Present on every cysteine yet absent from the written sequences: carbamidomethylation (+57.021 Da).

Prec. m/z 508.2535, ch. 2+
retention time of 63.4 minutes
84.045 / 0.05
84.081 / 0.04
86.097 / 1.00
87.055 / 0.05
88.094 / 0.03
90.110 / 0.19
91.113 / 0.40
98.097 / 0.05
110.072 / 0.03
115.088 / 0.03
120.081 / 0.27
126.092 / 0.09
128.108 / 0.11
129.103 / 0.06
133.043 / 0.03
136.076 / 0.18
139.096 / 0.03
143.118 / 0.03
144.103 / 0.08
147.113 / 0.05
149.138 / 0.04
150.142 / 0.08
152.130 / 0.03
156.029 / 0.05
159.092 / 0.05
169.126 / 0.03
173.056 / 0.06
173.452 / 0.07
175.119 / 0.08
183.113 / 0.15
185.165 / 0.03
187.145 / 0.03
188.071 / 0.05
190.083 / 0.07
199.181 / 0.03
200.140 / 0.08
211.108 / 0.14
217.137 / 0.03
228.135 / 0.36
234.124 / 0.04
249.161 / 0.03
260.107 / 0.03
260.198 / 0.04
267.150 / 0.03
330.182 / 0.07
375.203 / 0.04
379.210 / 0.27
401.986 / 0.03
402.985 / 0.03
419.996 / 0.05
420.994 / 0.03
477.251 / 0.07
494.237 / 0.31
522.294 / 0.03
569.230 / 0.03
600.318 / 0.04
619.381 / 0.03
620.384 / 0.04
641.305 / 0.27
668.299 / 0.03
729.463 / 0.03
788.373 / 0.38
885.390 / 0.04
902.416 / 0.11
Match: LNFFDGFR
Probability: 0.50
Other candidates: INFFDGFR (confidence 0.50)
Precursor neutral mass: 1014.492 Da
Peak identities, assuming the first: 175.119 is y1, 379.210 is y3, 494.237 is y4, 641.305 is y5, 788.373 is y6, 902.416 is y7, 228.135 is b2, 375.203 is b3, 885.390 is y7-NH3, 211.108 is b2-NH3, 200.140 is a2, 173.056 is internal DG, 86.097 is imm L/I, 87.055 is imm N, 120.081 is imm F

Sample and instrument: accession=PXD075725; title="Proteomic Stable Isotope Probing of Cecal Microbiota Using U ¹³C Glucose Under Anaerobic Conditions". Sample details: organism: mouse cecal microbiota; treatment: 100% U-13C glucose labelling; medium: deoxygenated M9 medium with 0.3 g/L sodium thioglycolate; setting: anaerobic incubation. The proteins were cleaved with trypsin. Measured on Orbitrap Fusion Lumos (HCD).